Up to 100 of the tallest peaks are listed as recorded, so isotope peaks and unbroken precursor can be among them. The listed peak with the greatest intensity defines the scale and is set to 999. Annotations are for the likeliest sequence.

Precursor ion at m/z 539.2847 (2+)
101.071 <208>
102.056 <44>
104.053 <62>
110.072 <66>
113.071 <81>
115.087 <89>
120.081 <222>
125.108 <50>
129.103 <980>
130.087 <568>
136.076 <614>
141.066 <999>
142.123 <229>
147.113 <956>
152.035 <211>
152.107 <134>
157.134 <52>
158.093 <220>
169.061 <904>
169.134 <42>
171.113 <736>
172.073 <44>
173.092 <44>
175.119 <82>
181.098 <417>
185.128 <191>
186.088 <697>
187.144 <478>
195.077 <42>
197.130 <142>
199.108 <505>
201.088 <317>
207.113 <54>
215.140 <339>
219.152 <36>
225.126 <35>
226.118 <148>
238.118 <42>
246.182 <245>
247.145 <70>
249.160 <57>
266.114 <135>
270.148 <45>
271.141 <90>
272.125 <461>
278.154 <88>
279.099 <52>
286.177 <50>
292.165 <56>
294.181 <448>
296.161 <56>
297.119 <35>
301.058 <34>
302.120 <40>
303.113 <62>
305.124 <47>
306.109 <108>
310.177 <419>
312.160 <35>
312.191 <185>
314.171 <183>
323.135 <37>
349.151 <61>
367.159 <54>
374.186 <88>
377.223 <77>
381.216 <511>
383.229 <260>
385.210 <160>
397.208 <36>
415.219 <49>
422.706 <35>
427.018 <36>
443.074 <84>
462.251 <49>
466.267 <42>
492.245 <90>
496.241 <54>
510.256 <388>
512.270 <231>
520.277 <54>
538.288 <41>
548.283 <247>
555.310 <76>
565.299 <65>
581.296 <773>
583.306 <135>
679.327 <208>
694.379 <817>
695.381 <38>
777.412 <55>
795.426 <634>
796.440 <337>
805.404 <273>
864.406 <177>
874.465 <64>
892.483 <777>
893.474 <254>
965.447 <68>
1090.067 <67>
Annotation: Imm-E at 102.056, y1-H2O+ at 129.103, y1-NH3+ at 130.087, Imm-Y at 136.076, y1+ at 147.113, int. LA-CO at 157.134, a2+ at 158.093, b2-NH3+ at 169.061, int. PT-CO at 171.113, int. AE-CO at 173.092, int. PT-H2O at 181.098, int. LA at 185.128, b2+ at 186.088, int. TL-CO at 187.144, int. TL-H2O at 197.130, int. PT at 199.108, int. AE at 201.088, int. TL at 215.140, b3-NH3+ at 266.114, int. AEA at 272.125, int. TLA at 286.177, y2-H2O+ at 292.165, int. PTL-H2O at 294.181, int. LAE-H2O at 296.161, y2+ at 310.177, int. PTL at 312.191, int. LAE at 314.171, b4-NH3+ at 367.159, y3+ at 381.216, int. PTLA at 383.229, int. LAEA at 385.210, int. TLAE at 415.219, y4-H2O+ at 492.245, y4+ at 510.256, int. PTLAE at 512.270, y5+ at 581.296, y6+ at 694.379, y6+ isotope at 695.381, y7-H2O+ at 777.412, y7+ at 795.426, y8-H2O+ at 874.465, y8+ at 892.483
Call: ANPTLAEAYK [confident, 99%]
Formula: C48H76N12O16 | Theoretical neutral mass: 1076.5502 Da | Explained intensity: 70% | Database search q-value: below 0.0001 | Observed mass: 1076.555 Da | Residues whose order the peaks leave open: A1-N2

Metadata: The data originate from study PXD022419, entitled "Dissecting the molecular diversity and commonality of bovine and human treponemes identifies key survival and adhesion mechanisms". Experimental condition: material: cell pellet. Enzyme used for proteolysis: trypsin. Instrument for these spectra: Q Exactive.